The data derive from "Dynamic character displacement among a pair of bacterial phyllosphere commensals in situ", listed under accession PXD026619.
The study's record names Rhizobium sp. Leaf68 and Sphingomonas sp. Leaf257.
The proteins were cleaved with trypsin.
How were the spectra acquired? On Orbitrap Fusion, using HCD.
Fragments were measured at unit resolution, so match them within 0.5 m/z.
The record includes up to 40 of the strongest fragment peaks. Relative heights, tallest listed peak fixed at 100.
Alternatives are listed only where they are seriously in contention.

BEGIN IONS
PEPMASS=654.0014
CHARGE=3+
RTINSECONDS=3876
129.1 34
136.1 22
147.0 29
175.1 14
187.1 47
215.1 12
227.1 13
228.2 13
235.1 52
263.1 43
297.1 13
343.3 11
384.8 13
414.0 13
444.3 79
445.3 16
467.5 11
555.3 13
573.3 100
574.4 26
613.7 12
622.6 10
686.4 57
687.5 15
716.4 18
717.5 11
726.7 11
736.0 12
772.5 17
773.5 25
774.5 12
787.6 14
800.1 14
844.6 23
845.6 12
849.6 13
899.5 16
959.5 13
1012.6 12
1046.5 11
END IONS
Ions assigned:
ion	m/z
y1+	175.1
y4+	444.3
y5+	573.3
y6+	686.4
y8+	844.6
y9+	959.5
y10+	1046.5
y14++	736.0
y15++	800.1
y16++	849.6
b2+	263.1
b6+	716.4
y5-H2O+	555.3
a2+	235.1
y7+ or b15++	787.6
y4+ iso1	445.3
b6+ iso1	717.5
y8+ iso1	845.6
Candidate sequences:
1. MMVKPEPTSDGTLEGLVR 99%
Modified residues: none | Monoisotopic mass: 1958.9805 Da | Explained intensity: 57% | Protein: DUF2497 domain-containing protein (N4G62_18235, A0ABU5LW56) | Neutral mass: 1958.982 Da | Order not shown by the fragments: P5-E6, P7-T8, G11-T12, G15-V17